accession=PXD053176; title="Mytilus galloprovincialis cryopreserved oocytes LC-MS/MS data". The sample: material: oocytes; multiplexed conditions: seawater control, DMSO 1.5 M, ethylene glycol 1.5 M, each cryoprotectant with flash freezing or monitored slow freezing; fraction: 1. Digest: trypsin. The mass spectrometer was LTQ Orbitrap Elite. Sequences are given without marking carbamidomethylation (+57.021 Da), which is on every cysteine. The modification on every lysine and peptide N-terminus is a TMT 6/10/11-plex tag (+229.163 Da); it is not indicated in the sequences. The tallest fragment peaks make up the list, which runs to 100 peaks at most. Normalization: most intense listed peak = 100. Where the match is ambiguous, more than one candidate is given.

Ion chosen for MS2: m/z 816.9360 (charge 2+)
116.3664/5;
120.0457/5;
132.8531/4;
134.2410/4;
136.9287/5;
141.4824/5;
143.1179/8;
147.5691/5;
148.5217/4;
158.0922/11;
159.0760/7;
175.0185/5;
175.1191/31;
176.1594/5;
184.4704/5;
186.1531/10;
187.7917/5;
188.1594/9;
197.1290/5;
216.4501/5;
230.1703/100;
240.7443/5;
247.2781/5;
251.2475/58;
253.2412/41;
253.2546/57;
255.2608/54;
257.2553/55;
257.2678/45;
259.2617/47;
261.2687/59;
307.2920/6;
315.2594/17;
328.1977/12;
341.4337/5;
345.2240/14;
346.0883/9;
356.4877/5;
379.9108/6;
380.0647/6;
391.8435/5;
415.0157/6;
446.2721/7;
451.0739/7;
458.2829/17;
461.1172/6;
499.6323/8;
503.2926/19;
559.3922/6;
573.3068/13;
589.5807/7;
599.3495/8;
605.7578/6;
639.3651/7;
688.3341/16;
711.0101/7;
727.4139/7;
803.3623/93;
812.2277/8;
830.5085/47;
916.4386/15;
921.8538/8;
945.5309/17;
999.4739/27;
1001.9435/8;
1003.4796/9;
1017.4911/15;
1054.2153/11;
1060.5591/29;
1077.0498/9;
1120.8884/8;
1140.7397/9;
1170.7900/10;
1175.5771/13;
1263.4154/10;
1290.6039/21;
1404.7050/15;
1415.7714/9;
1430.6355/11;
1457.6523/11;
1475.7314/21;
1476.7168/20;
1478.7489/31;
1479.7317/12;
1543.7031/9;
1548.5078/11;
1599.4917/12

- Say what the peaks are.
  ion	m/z
y1 +R	175.1191
y3 +GI	345.2240
y4 +T	446.2721
y5 +G	503.2926
y8 +ITL	830.5085
y9 +D	945.5309
y10 +D	1060.5591
y11 +D	1175.5771
y12 +D	1290.6039
b2 +ID	458.2829
b3 +D	573.3068
b4 +D	688.3341
b5 +D	803.3623
b6 +I	916.4386
b7 +T	1017.4911
y1-NH3	158.0922
y3-NH3	328.1977
y6-NH3	599.3495
b7-H2O	999.4739
a1	315.2594
internal-DDD	346.0883
internal-DDDD	461.1172
intact tag	230.1703

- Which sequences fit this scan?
  1. IDDDDITLGTGIR (99%)